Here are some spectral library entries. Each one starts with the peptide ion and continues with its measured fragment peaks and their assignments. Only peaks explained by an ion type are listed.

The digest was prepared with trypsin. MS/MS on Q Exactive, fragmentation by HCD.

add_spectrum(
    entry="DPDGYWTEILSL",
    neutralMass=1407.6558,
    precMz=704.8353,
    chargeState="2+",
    mz=[132.1020, 136.0756, 159.0922, 185.0922, 201.1226, 213.0875, 219.1341, 227.1758, 270.1072, 332.2181, 385.1331, 433.1731, 520.2043, 548.1991, 619.2527, 734.2786, 817.3146, 946.3600, 964.3711, 1077.4503],
    intensity=[63, 17, 10, 8, 32, 12, 100, 7, 7, 7, 11, 13, 14, 27, 15, 16, 14, 21, 39, 14],
    assignment=["y1", "Y immonium", "W immonium", "a2", "y2-H2O", "b2", "y2", "int. IL", "int. PDG", "y3", "b4", "int. PDGY", "a5", "b5", "int. PDGYW", "b6", "b7-H2O", "b8-H2O", "b8", "b9"]
)
Confidence in the match: firm